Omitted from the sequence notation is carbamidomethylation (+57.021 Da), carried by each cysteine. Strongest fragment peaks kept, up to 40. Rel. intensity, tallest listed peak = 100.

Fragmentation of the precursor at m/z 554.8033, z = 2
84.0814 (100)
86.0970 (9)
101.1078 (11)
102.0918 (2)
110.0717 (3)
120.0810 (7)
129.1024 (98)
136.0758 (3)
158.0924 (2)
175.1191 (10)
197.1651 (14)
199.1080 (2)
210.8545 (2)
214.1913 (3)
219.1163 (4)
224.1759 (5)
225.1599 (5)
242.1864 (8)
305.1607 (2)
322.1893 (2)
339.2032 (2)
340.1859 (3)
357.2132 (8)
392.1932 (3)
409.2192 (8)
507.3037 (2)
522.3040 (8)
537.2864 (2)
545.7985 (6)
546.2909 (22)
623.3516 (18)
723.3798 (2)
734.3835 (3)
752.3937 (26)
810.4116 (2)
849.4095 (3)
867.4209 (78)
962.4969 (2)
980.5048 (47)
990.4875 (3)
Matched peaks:
m/z 175.1191: y1 +R
m/z 322.1893: y2 +F
m/z 409.2192: y3 +S
m/z 522.3040: y4 +I
m/z 623.3516: y5 +T
m/z 752.3937: y6 +E
m/z 867.4209: y7 +D
m/z 980.5048: y8 +L
m/z 242.1864: b2 +KL
m/z 357.2132: b3 +D
m/z 158.0924: y1-NH3
m/z 305.1607: y2-NH3
m/z 392.1932: y3-NH3
m/z 734.3835: y6-H2O
m/z 849.4095: y7-H2O
m/z 962.4969: y8-H2O
m/z 224.1759: b2-H2O
m/z 225.1599: b2-NH3
m/z 339.2032: b3-H2O
m/z 340.1859: b3-NH3
m/z 101.1078: a1
m/z 214.1913: a2
m/z 545.7985: precursor-H2O²⁺
m/z 546.2909: precursor-NH3²⁺
m/z 84.0814: imm(K-NH3)
m/z 86.0970: imm(L/I)
m/z 120.0810: imm(F)
Ranked matches:
  KLDETISFR (confidence 99%)
PTMs: none
Calculated monoisotopic mass: 1107.5924 Da
Precursor mass error: -0.3 ppm
Share of listed intensity explained: 74%
Bonds covered: 8 of 8
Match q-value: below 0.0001
Taxon: Cupriavidus necator

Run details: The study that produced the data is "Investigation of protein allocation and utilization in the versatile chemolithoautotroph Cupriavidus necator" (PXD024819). The sample was taken from Cupriavidus necator H16. Conditions of this sample: strain: H16 (DSM 428); genome: GCA_000009285.2; material: whole cells; setting: chemostat steady state; medium: minimal medium, ammonium limitation (fructose carbon source); dilution rate: 0.25 per hour. Digestion: trypsin. Instrument: Q Exactive HF, HCD.